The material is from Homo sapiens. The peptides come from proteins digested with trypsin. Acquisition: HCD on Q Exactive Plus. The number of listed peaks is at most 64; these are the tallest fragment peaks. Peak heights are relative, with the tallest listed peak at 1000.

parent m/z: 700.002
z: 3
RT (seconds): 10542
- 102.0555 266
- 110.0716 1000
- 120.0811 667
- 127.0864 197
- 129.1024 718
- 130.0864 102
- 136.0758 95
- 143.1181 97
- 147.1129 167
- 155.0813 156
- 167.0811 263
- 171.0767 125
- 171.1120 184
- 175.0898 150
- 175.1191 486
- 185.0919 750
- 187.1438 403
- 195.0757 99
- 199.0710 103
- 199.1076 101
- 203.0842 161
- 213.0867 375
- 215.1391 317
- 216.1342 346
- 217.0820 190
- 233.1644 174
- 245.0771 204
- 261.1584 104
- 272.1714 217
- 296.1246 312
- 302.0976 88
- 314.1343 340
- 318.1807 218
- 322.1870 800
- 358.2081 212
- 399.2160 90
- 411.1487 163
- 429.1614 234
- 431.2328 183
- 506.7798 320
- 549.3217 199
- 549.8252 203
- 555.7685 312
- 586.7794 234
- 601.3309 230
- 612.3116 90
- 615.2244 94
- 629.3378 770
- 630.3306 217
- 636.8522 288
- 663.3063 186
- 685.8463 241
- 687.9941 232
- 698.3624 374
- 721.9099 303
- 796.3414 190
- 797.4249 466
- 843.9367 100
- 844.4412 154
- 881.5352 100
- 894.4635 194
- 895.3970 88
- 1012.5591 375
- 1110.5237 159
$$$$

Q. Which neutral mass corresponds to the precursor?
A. The value is 2096.984 Da, the product of (m/z − 1.00728) and 3.

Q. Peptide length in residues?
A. 20 residues.

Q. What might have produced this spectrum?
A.
1) DPTDEGIFISKVS[Phospho]PTGAAGR | 99%

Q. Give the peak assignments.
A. y7 629.3378 | a2 185.0919 | imm(F) 120.0811 | y1 175.1191 | y9-H3PO4 797.4249 | y11-H3PO4 1012.5591 | b2 213.0867 | y8-H3PO4 698.3624 | internal SK 216.1342 | b3 314.1343 | y11-H3PO4(2+) 506.7798 | y11(2+) 555.7685 | b3-H2O 296.1246 | y15-H3PO4(2+) 721.9099 | y13-H3PO4(2+) 636.8522 | imm(E) 102.0555 | y13(2+) 685.8463 | b4 429.1614 | internal GIF 318.1807 | internal DE 245.0771 | y18-H3PO4(2+) 894.4635 | y8 796.3414 | internal TD 217.0820 | internal GI 171.1120 | y5 431.2328 | internal IF-CO 233.1644 | b4-H2O 411.1487 | y11 1110.5237 | y17-H3PO4(2+)+i 844.4412 | internal IF 261.1584 | internal TD-H2O 199.0710 | internal PT 199.1076 | y17-H3PO4(2+) 843.9367 | b2-H2O 195.0757 | internal GI-CO 143.1181 | b6 615.2244 | y9-H3PO4(2+) 399.2160 | y12(2+) 612.3116 | y9 895.3970 | internal DEG 302.0976

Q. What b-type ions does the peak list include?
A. b2, b3, b4 and b6.

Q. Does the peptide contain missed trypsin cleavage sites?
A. missed=1; after K11.

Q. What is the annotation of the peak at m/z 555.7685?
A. At m/z 555.7685 the ion is y11(2+), which denotes the last 11 residues (SKVSPTGAAGR), charge 2+.

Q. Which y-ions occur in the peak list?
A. y1, y5, y7, y8, y9, y11, y12 and y13.